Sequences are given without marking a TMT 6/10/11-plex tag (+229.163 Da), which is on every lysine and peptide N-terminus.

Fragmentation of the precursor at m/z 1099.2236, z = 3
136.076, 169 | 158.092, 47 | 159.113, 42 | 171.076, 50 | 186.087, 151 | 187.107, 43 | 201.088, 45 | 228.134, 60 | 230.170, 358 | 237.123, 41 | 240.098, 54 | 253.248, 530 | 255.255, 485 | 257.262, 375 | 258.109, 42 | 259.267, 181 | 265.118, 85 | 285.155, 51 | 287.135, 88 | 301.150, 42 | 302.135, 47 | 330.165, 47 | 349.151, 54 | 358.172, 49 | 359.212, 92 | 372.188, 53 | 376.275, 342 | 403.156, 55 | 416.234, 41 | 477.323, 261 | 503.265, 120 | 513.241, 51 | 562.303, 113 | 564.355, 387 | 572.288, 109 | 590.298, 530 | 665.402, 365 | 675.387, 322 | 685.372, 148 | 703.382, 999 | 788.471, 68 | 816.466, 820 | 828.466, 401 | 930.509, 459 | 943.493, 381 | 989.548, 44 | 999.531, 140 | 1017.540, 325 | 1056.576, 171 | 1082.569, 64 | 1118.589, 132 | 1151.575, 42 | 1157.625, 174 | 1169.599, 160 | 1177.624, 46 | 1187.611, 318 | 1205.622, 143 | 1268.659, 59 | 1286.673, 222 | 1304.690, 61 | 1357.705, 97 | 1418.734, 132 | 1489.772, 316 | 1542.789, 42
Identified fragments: 703.382 b5 | 816.466 b6 | 590.298 b4 | 930.509 b7 | 828.466 y5 | 564.355 y3 | 943.493 y6 | 665.402 y4 | 230.170 whole tag | 376.275 y1 | 1017.540 b8 | 675.387 a5 | 1187.611 b10-H2O | 1489.772 b13 | 477.323 y2 | 1286.673 y9 | 1157.625 y8 | 1056.576 y7 | 136.076 imm. Y | 186.087 int. NA | 685.372 b5-H2O | 1205.622 b10 | 999.531 b8-H2O | 1418.734 b12 | 1118.589 b9 | 503.265 b3 | 562.303 a4 | 572.288 b4-H2O | 1357.705 y10 | 359.212 b1 | 287.135 int. TGQ | 265.118 int. YT | 788.471 a6 | 1304.690 b11 | 228.134 int. IN | 1268.659 y9-H2O | 349.151 int. NAY | 372.188 int. SVNA | 285.155 int. VNA | 358.172 int. TGQA | 158.092 int. NA-CO | 330.165 int. TLD | 302.135 int. AET | 1177.624 a10 | 201.088 int. AE | 989.548 a8 | 187.107 int. SV | 1542.789 y12 | 159.113 int. SV-CO | 301.150 int. SVN | 416.234 b2 | 237.123 int. YT-CO
Leading candidate: EGSSIINSTSVNAYTGQAETLDYTSTK
Probability correct: 99%
Molecular formula: C135[13C]8H229N33[15N]2O53; Calculated monoisotopic mass: 3294.6509 Da; Precursor mass error: -0.6 ppm; Cleavages seen: 24 of 26; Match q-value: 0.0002; Residues the ladder does not order: Y14-T15, G16-Q17

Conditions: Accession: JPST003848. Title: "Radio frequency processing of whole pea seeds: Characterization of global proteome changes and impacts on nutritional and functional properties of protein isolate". The specimen is from Lathyrus oleraceus subsp. oleraceus. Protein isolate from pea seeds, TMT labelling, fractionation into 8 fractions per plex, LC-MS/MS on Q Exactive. Conditions of this sample: material: seed protein isolate. Protein cleavage by trypsin. Data acquired on Q Exactive.